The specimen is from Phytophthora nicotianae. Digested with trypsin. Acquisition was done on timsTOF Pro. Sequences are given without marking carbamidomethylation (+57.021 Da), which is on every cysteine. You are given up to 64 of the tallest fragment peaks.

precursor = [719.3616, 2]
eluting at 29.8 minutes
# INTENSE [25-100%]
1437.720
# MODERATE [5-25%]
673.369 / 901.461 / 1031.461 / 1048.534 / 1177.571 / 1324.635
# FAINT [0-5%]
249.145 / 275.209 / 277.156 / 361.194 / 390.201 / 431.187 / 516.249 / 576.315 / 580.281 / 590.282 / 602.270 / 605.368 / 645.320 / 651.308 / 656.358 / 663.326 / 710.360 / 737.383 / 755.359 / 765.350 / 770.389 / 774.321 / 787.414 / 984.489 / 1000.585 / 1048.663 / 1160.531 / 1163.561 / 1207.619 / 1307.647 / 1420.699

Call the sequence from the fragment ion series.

The precursor has m/z 719.3616 and charge 2+, which gives a neutral mass of 1436.709 Da.

Starting from water plus a proton (19.018), the y series reads from the C-terminus:
y2 275.209: +256.191 = a mass that would fit K + K
y4 576.315: +301.106 = a mass that would fit D + W
y5 673.369: +97.054 = P
y6 787.414: +114.045 = N
y7 901.461: +114.047 = N
y8 1048.534: +147.073 = F
y9 1177.571: +129.037 = E
y10 1324.635: +147.064 = F
Mass difference, last y ion to MH+: 113.08 = L/I

Starting from a proton (1.007), the b series reads from the N-terminus:
b? 390.201: +389.194 = residues not identified by this step
b? 651.308: +261.107 = a mass that would fit F + N
b? 765.350: +114.042 = N

What the steps support is LFEFNNP[301.106][256.191]; they leave the rest open. Any L could be I.

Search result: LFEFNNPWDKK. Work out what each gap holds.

301.106 = WD (calculated 301.106)
256.191 = KK (calculated 256.190)
Calculated mass 1436.709 Da; observed 1436.709 Da.

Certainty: 99%
Annotation: precursor at 1437.720 | y10 at 1324.635 | y7 at 901.461 | y9 at 1177.571 | b8-NH3 at 1031.461 | y5 at 673.369 | y8 at 1048.534 | y9-NH3 at 1160.531 | y9-H2O^2 at 580.281 | b6 at 765.350 | b3 at 390.201 | y6-NH3 at 770.389 | y2 at 275.209 | y6 at 787.414 | precursor-H2O^2 at 710.360 | b5 at 651.308 | y8-NH3^2 at 516.249 | y4 at 576.315